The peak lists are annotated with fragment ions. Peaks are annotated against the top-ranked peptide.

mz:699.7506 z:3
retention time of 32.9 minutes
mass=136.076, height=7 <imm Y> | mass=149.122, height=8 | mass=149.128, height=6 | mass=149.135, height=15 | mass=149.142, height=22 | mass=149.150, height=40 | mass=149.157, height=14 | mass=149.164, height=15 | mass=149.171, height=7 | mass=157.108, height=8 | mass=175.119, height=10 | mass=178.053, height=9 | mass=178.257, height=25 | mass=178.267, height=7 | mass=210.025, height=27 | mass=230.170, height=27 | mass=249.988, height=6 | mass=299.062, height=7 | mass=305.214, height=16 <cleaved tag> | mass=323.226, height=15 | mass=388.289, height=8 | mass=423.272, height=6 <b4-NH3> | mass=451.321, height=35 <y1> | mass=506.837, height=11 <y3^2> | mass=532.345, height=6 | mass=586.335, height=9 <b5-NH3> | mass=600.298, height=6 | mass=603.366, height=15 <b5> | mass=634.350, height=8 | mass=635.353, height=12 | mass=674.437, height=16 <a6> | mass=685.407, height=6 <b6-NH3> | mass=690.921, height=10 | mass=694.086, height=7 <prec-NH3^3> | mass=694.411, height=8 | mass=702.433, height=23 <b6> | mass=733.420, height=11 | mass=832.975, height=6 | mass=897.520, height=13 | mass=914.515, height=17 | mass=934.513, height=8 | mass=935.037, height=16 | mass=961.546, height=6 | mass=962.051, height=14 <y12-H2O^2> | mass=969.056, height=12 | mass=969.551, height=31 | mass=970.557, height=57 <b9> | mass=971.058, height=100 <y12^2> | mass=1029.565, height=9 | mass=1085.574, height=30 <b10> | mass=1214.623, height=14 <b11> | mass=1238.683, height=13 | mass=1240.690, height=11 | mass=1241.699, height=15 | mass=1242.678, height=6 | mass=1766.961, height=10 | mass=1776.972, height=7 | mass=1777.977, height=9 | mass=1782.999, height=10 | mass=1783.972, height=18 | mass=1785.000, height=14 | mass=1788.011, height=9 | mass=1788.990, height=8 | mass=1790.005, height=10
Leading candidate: RAVLYVPGNDEK(+304.21)K(+304.21)
Certainty: 0.99
Alternatives: nothing close
Modifications: a TMTpro tag on K12 and a TMTpro tag on K13
Mass error: +2.9 ppm
Explained intensity: 38%
Backbone bonds with an ion: 7 of 12
Species: Mus musculus

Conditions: Sample from Mus musculus. Recorded for this sample: material: heart. Digestion enzyme: trypsin. Data were collected with HCD fragmentation on Orbitrap Fusion Lumos.